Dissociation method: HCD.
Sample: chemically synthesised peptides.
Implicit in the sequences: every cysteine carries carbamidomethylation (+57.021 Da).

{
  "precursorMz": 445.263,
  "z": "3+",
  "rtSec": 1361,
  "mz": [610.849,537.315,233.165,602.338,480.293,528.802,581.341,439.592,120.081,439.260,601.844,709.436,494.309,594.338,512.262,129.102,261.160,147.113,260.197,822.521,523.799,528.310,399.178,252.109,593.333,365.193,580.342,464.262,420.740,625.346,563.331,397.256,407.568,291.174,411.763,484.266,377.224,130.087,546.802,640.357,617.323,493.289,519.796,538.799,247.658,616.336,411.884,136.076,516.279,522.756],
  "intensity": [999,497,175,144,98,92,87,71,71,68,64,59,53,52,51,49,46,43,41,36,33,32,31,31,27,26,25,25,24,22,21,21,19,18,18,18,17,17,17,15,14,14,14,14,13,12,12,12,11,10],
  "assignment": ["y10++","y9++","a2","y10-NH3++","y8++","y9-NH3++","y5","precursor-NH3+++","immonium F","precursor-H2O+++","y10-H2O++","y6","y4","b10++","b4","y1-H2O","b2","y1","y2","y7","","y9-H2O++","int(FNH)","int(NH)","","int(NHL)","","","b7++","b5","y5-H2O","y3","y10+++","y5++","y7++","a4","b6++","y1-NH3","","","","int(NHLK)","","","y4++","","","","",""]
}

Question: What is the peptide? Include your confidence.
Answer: LFNHLKSPHLK
How sure: 99%
Alternatives: -